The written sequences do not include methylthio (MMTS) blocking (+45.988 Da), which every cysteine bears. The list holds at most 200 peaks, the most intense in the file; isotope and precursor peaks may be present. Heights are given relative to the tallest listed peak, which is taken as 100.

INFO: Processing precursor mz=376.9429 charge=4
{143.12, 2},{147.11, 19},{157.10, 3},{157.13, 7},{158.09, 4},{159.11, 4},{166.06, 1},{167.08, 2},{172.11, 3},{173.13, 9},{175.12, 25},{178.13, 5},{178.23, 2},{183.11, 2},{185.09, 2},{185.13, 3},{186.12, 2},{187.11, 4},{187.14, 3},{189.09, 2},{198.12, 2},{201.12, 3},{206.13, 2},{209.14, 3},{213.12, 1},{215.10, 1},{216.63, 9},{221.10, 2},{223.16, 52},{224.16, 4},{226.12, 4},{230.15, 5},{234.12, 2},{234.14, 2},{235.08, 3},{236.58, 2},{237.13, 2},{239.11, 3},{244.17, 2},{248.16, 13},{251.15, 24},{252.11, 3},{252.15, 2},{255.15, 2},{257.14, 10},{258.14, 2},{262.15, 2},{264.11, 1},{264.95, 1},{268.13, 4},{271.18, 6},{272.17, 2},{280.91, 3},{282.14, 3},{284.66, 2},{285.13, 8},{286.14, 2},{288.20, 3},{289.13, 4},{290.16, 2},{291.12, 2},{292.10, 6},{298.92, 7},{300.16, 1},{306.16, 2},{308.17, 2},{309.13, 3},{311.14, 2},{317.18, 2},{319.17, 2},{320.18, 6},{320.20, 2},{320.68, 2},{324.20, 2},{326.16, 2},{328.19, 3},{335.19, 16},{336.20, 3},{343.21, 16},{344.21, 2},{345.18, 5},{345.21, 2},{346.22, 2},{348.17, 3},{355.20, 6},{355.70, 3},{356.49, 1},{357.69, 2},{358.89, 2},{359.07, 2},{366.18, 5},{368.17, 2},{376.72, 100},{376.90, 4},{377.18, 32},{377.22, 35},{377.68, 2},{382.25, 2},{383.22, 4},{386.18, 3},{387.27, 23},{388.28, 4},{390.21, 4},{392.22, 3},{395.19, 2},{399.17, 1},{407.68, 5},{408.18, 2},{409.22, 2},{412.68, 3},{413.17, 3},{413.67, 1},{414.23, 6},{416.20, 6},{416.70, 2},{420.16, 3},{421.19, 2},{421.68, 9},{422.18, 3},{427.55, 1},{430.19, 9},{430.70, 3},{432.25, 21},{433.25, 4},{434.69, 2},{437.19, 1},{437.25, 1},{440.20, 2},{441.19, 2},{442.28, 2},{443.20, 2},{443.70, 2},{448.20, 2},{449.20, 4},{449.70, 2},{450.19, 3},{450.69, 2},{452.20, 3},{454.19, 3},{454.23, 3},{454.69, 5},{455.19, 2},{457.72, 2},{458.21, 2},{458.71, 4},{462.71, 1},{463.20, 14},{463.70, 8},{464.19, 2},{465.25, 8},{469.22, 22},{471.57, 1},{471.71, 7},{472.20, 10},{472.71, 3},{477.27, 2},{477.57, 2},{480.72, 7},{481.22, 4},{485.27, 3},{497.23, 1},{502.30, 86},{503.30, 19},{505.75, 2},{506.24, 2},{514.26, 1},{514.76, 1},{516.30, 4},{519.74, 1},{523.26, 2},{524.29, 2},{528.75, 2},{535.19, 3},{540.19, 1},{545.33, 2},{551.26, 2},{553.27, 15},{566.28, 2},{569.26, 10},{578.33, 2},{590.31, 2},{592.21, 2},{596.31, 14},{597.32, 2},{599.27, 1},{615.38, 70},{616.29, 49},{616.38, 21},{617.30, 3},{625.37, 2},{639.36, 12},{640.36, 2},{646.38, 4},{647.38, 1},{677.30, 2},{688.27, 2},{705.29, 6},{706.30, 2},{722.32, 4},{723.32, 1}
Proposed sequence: GNHQDGLHTLPSTK 0.99
Chemical formula: C63H101N21O22; Calculated mass: 1503.7430 Da; Intensity explained: 18%; Bond coverage: 10 of 13; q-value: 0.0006; Species: Mus musculus; Neutral mass: 1503.742 Da
Peaks accounted for:
147.11,y1
216.63,y4++
230.15,y2-H2O
248.16,y2
286.14,internal DGL
291.12,b3-H2O
292.10,b3-NH3
308.17,internal GLH
309.13,b3
317.18,y3-H2O
335.19,y3
336.20,y3 isotope
383.22,y7-H2O++
392.22,y7++
409.22,internal GLHT
414.23,y4-H2O
420.16,b4-NH3
421.19,b8-H2O++
421.68,b8-NH3++
422.18,b8-NH3++ isotope
430.19,b8++
430.70,b8++ isotope
432.25,y4
433.25,y4 isotope
437.19,b4
471.71,b9-H2O++
472.20,b9-NH3++
472.71,b9-NH3++ isotope
477.27,y9++
480.72,b9++
481.22,b9++ isotope
528.75,b10-NH3++
535.19,b5-NH3
545.33,y5
590.31,y11-NH3++
592.21,b6-NH3
646.38,y6
647.38,y6 isotope
705.29,b7-NH3
706.30,b7-NH3 isotope
722.32,b7
723.32,b7 isotope

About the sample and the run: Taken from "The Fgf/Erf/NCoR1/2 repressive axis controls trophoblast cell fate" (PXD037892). The sample was prepared from Mus musculus. Recorded for this sample: strain: TSGFP trophoblast stem cell line; material: trophoblast stem cells; genotype: Tbl1x-3xFlag overexpression; treatment: PD0325901; dose: 3 µM; extract: anti-FLAG co-immunoprecipitation of nuclear extract, on-bead digest; method: Orbitrap Fusion Lumos. Digestion protease: trypsin. Ion dissociation was performed by HCD.